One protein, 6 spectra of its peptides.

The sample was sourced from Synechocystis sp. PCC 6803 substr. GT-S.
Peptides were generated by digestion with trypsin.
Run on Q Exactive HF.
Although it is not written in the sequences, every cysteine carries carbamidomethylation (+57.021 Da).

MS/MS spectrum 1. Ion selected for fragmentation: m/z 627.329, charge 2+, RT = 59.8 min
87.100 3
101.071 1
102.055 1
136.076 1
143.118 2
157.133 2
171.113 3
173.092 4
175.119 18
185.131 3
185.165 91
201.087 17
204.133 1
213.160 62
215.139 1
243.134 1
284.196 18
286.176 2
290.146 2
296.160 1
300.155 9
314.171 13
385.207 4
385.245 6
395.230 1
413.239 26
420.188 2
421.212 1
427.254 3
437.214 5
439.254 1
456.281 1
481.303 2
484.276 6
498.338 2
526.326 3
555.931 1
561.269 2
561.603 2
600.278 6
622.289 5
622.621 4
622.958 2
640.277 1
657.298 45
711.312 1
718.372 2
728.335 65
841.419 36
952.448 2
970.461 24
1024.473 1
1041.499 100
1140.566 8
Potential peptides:
- IVAEIAGYFDR	confident
Explained peaks: Imm-E 102.055, Imm-Y 136.076, internal VA-CO 143.118, internal VA 171.113, internal AE-CO 173.092, y1 175.119, a2 185.165, internal AE 201.087, b2 213.160, internal EI-CO 215.139, internal EI 243.134, b3 284.196, y2 290.146, internal AEI-H2O 296.160, internal VAE 300.155, internal AEI 314.171, internal AEIA 385.207, a4 385.245, b4-H2O 395.230, b4 413.239, y3-NH3 420.188, y7++ 421.212, y3 437.214, b5 526.326, y4 600.278, y5-NH3 640.277, y5 657.298, y6-NH3 711.312, y6 728.335, y7 841.419, y8-H2O 952.448, y8 970.461, y9-NH3 1024.473, y9 1041.499, y10 1140.566

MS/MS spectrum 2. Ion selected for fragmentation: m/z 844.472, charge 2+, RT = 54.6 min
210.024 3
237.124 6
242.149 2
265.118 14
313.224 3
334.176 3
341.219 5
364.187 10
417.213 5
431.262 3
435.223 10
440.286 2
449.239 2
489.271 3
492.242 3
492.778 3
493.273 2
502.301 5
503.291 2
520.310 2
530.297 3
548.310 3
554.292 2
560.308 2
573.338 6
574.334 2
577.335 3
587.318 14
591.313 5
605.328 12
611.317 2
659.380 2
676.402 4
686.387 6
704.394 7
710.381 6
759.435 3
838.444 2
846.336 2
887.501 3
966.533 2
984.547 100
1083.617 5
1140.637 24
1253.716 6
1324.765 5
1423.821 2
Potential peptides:
- TYVALGVPGASVAAGVQK	confident
Explained peaks: a2 237.124, internal ALG 242.149, b2 265.118, internal YVA 334.176, internal VALG 341.219, b3 364.187, b4-H2O 417.213, y4 431.262, b4 435.223, y11++ 492.778, y5 502.301, a5 520.310, b5-H2O 530.297, b5 548.310, y6 573.338, a6 577.335, b6-H2O 587.318, b6 605.328, a7 676.402, b7-H2O 686.387, b7 704.394, y8 759.435, y10 887.501, y11-H2O 966.533, y11 984.547, y12 1083.617, y13 1140.637, y14 1253.716, y15 1324.765, y16 1423.821

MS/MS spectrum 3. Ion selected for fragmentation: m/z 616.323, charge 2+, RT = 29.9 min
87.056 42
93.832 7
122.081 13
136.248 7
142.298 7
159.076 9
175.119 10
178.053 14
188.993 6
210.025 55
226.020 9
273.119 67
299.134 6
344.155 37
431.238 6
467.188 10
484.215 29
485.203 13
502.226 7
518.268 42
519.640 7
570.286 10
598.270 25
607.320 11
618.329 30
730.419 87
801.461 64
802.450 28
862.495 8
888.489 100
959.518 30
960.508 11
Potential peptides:
- TGNASAIVSNAAR	confident
Explained peaks: Imm-N 87.056, b2 159.076, y1 175.119, b3 273.119, b4 344.155, y4 431.238, b6-H2O 484.215, b6-NH3 485.203, b6 502.226, y5 518.268, precursor-H2O++ 607.320, y7 730.419, y8 801.461, y9 888.489, y10 959.518

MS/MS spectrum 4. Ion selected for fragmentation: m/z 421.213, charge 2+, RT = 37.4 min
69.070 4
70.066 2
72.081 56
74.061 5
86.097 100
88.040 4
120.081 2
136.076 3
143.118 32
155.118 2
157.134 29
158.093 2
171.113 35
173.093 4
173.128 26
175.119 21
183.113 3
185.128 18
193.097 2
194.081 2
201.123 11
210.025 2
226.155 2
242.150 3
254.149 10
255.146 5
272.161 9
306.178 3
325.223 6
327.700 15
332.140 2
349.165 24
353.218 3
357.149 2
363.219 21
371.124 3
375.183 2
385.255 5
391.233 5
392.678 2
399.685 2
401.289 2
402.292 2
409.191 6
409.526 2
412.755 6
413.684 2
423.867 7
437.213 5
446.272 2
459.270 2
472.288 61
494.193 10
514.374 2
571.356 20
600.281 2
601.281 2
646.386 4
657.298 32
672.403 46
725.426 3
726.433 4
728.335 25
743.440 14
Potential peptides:
- IAGYFDR	probable
Explained peaks: Imm-L/I 86.097, Imm-D 88.040, Imm-F 120.081, Imm-Y 136.076, a2 157.134, y1-NH3 158.093, y1 175.119, b2 185.128, b3 242.150, y3 437.213, y4 600.281, y5 657.298, y6 728.335

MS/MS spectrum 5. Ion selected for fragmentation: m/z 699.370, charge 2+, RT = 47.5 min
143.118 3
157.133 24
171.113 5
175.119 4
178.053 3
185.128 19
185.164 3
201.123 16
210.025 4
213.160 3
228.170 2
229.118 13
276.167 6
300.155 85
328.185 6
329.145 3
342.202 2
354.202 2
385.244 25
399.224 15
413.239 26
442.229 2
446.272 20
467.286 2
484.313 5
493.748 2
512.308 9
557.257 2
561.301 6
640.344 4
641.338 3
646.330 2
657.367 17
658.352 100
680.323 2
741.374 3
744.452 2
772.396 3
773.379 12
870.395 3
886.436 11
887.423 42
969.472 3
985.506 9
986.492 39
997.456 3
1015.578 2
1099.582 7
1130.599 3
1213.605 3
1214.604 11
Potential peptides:
- ALDIVNDPNGITR	confident
Explained peaks: internal GI-CO 143.118, a2 157.133, internal GI 171.113, y1 175.119, b2 185.128, internal IV-CO 185.164, internal LD-CO 201.123, internal IV 213.160, internal LD 229.118, y2 276.167, b3 300.155, internal DIV 328.185, internal VND 329.145, internal LDI 342.202, a4 385.244, b4 413.239, internal DIVN 442.229, y4 446.272, a5 484.313, b5 512.308, y6-NH3 640.344, y6 657.367, b7 741.374, y7 772.396, y8 886.436, y9 985.506, y11 1213.605

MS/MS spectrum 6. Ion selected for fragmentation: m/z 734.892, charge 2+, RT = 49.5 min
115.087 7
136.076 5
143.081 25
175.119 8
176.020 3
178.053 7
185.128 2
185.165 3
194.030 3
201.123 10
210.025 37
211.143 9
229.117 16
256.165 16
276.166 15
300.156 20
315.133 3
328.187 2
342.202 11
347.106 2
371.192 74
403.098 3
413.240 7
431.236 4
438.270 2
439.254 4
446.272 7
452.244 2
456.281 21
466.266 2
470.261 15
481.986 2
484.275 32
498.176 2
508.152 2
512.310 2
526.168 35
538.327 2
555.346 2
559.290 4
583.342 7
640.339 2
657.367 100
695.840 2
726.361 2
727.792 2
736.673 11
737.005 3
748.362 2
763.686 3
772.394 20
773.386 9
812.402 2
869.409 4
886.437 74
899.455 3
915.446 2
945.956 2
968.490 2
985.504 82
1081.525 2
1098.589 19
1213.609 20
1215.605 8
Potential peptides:
- AALDIVNDPNGITR	confident
Explained peaks: a2 115.087, b2 143.081, y1 175.119, internal AL 185.128, internal LD-CO 201.123, internal LD 229.117, b3 256.165, y2 276.166, internal ALD 300.156, internal DIV 328.187, internal LDI 342.202, b4 371.192, internal ALDI 413.240, y4 446.272, a5 456.281, b5-H2O 466.266, b5 484.275, a6 555.346, b6 583.342, y6-NH3 640.339, y6 657.367, y7 772.394, y8-NH3 869.409, y8 886.437, y9 985.504, y10 1098.589, y11 1213.609

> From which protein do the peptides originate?
C-phycocyanin beta subunit (cpcB, Q54714).

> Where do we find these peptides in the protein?
TGNASAIVSNAAR (45-57), TYVALGVPGASVAAGVQK (116-133), AALDIVNDPNGITR (137-150), ALDIVNDPNGITR (138-150), IVAEIAGYFDR (156-166), IAGYFDR (160-166).

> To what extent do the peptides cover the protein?
56 of 172 amino acid residues (33%).